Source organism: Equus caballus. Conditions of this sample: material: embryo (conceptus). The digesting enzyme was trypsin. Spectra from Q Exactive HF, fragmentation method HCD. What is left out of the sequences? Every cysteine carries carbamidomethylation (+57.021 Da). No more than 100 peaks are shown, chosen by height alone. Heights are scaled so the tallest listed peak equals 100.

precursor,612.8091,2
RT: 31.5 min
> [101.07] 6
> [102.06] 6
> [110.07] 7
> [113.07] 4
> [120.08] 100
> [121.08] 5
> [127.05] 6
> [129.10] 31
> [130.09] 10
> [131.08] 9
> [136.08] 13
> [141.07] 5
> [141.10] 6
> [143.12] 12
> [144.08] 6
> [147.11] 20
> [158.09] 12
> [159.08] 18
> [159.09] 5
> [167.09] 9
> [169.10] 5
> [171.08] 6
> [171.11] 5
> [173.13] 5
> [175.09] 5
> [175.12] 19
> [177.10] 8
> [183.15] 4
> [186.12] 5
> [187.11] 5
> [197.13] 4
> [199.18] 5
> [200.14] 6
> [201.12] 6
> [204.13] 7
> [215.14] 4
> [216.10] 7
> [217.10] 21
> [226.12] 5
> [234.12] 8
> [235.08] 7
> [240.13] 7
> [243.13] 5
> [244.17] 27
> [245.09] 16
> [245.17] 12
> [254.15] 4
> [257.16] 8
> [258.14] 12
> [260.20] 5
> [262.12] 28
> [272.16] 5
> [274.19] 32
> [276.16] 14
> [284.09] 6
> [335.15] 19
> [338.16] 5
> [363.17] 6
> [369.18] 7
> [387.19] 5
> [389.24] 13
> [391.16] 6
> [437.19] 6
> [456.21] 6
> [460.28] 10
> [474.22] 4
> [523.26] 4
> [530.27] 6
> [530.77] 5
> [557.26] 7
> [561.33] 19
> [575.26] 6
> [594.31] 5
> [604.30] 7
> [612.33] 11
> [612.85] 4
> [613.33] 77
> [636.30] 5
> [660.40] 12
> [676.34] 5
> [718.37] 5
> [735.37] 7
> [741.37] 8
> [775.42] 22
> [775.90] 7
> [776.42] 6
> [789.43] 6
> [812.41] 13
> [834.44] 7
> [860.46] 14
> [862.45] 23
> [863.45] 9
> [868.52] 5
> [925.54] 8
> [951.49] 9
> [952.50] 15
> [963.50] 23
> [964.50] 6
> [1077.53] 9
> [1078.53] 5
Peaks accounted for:
y1	147.11
y2	276.16
y3	389.24
y4	460.28
y5	561.33
y6	660.40
y7	775.42
y8	862.45
y9	963.50
y10	1077.53
b2	262.12
b3	363.17
y1-H2O	129.10
y1-NH3	130.09
y2-H2O	258.14
y5-H2O^2+	272.16
y10-H2O^2+	530.27
b2-NH3	245.09
a2	234.12
prec-NH3^2+	604.30
internal DVTA	387.19
imm E	102.06
imm F	120.08
imm F isotope	121.08
y7 isotope	776.42
y8 isotope	863.45
y9 isotope	964.50
y10 isotope	1078.53
Proposed peptide: FNTSDVTAIEK [0.99]
Molecular formula: C53H85N13O20
Precursor error: +0.2 ppm
Matched intensity: 40%
Bond coverage: 10 of 10
Neutral mass: 1223.604 Da
Order taken from the database: none